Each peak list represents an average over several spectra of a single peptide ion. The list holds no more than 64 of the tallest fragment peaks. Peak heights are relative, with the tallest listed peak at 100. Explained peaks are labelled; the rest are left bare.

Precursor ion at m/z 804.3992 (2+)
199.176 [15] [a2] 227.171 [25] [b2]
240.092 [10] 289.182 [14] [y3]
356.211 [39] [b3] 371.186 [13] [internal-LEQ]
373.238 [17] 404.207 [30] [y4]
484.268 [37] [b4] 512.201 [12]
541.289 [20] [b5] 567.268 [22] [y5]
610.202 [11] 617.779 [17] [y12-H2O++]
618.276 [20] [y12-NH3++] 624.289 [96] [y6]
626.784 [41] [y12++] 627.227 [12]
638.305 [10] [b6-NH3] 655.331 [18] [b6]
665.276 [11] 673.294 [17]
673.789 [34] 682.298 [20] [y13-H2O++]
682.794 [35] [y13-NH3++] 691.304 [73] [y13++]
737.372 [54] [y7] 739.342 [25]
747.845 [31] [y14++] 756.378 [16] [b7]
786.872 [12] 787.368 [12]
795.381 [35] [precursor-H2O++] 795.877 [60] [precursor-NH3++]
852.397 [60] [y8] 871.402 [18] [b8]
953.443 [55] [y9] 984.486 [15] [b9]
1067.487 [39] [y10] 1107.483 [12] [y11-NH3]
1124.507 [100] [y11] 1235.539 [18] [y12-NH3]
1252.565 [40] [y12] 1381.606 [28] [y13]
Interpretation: LLEQGNTDLGYDAAK, probability 99%
Mods: none
Elemental formula: C69H110N18O26
Calculated mass: 1606.7839 Da
Explained intensity: 87%
Source protein: Chaperonin CPN60-2, mitochondrial (CPN60II, Q43298)
Taxon: Zea mays
Order taken from the database: A13-K15

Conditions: Sample origin: Zea mays. Fragmented by CID.